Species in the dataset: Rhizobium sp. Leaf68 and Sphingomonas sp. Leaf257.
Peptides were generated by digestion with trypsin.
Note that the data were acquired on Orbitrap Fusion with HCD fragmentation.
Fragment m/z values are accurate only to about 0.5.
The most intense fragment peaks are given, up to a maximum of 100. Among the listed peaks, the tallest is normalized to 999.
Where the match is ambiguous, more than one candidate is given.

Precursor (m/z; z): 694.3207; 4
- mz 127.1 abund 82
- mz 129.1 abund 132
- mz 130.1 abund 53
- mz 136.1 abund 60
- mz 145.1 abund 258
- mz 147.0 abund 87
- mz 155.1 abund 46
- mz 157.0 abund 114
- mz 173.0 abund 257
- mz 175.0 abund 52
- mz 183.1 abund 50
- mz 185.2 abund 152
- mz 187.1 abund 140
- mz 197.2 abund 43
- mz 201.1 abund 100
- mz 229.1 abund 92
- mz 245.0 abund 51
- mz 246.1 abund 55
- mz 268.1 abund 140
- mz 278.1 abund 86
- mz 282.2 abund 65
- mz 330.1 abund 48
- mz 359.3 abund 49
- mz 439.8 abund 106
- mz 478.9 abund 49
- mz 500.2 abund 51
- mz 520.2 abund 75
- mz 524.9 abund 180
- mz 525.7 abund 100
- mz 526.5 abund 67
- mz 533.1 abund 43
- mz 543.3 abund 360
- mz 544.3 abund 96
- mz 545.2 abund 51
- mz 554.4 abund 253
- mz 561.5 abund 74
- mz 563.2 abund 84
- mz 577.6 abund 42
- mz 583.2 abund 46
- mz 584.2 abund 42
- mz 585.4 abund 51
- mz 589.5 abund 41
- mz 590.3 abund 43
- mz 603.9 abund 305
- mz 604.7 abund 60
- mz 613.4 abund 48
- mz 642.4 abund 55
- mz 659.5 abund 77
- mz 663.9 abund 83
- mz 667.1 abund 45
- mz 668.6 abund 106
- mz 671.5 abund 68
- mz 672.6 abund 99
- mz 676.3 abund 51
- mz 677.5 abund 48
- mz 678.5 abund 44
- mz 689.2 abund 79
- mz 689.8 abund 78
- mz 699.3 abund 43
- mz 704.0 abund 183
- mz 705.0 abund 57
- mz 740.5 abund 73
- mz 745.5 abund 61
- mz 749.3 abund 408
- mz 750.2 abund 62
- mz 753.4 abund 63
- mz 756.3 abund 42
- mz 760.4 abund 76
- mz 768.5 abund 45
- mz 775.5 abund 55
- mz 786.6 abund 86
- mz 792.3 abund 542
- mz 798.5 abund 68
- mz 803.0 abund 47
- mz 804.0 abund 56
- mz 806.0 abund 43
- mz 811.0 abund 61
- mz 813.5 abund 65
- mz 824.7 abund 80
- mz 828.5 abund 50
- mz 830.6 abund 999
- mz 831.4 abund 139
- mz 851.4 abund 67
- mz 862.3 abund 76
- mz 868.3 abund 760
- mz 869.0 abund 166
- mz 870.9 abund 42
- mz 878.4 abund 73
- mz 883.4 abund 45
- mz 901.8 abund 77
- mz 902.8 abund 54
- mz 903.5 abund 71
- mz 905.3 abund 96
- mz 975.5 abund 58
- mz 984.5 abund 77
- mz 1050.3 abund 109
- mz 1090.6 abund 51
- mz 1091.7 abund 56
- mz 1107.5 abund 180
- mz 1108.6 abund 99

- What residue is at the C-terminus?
  Lysine, written K.

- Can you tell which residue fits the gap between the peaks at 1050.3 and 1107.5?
  Gap of 57.2 observed, consistent with residue mass 57.0 for glycine (G).

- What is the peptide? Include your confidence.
  ATLDEYGDRFTVAEVGGDEADREMK [99%]

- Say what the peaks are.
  {"147.0": "y1 +K", "278.1": "y2 +M", "563.2": "y4 +RE", "749.3": "y6 +AD", "878.4": "y7 +E", "439.8": "y7++", "1050.3": "y9 +GD", "525.7": "y9++", "1107.5": "y10 +G", "554.4": "y10++", "603.9": "y11++ +V", "668.6": "y12++ +E", "704.0": "y13++ +A", "753.4": "y14++ +V", "804.0": "y15++ +T", "792.3": "y21+++", "830.6": "y22+++ +D", "868.3": "y23+++ +L", "173.0": "b2 +AT", "201.1": "b4++ +LD", "129.1": "y1-H2O", "155.1": "b2-H2O", "268.1": "b3-H2O", "145.1": "a2", "136.1": "imm. Y", "1108.6": "y10 isotope"}

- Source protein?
  Alpha-glucosidase (NS258_06570, A0A147J9V3, Sphingomonas sanguinis), residues 258 to 282 (not unique: other genes encoding it, 3).